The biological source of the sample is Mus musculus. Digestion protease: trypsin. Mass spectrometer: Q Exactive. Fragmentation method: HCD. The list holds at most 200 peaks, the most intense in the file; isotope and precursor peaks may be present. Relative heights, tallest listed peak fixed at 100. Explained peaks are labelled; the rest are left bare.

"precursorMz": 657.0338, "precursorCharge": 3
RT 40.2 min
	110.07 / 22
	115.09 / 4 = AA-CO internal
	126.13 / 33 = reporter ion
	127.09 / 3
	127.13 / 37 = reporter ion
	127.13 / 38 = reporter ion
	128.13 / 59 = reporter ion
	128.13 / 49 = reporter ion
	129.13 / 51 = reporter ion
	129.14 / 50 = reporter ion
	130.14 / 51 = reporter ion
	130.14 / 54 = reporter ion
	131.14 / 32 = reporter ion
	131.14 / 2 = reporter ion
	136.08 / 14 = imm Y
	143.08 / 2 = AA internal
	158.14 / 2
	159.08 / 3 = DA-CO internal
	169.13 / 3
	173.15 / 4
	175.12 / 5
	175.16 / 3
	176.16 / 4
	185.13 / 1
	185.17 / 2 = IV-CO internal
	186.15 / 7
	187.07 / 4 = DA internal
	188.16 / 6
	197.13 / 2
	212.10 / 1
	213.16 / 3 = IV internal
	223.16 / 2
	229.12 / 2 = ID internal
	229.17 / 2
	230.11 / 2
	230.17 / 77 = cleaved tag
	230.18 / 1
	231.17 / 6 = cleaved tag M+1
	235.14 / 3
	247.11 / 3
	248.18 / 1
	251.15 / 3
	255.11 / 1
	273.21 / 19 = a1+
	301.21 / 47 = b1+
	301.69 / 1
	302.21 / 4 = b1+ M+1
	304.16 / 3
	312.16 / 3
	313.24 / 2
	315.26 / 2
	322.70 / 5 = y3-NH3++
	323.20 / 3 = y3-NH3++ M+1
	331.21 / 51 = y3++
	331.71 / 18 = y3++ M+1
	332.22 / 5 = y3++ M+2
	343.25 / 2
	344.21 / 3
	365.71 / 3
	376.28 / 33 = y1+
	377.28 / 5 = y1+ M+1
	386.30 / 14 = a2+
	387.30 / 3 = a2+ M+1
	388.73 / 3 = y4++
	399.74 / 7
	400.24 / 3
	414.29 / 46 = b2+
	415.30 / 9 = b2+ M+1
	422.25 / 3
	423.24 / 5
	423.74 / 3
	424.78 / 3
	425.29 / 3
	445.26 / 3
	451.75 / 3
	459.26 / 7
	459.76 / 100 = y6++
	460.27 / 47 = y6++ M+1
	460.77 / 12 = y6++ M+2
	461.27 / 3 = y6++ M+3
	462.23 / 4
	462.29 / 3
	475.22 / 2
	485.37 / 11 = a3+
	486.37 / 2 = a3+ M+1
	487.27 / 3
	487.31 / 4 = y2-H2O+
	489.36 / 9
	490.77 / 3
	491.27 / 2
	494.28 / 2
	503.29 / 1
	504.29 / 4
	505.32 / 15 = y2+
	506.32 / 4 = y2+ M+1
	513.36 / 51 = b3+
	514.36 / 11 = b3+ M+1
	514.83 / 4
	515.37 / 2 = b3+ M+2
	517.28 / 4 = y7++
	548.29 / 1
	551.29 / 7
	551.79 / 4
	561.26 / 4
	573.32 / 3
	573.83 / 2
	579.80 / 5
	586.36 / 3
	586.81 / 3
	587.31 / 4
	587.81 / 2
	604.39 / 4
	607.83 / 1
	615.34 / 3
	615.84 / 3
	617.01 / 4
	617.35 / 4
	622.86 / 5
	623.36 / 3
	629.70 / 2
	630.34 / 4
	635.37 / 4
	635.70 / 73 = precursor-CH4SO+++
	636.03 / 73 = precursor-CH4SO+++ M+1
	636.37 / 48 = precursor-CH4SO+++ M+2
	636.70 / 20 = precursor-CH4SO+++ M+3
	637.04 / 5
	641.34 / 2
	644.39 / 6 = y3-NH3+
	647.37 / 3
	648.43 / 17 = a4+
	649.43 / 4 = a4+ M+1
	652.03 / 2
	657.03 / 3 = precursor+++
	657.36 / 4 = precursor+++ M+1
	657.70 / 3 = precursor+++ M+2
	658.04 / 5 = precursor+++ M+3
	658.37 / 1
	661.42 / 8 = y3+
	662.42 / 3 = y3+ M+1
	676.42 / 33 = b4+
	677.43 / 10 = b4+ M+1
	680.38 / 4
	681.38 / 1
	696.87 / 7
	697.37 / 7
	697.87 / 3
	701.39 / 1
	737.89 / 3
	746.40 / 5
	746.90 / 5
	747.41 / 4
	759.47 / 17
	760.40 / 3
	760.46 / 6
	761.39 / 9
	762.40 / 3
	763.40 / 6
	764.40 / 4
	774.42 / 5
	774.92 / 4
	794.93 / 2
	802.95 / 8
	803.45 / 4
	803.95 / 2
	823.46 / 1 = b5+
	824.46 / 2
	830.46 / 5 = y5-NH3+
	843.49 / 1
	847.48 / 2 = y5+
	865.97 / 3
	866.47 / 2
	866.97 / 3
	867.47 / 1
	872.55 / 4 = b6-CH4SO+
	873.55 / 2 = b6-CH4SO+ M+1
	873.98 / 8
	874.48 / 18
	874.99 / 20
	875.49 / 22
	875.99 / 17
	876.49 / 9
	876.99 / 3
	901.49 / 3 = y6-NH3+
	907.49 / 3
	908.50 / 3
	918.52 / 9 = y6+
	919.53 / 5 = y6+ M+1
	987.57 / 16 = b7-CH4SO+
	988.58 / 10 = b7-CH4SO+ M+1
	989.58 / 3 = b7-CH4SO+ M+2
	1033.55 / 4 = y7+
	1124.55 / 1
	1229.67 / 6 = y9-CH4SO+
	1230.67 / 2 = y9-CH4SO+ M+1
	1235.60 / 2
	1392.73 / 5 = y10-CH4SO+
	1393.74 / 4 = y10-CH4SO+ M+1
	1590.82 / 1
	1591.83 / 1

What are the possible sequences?
- [+229.1629]-AIVYM[+15.9949]IDAADREK[+229.1629]: 0.99

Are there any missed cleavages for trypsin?
1 missed: after R11.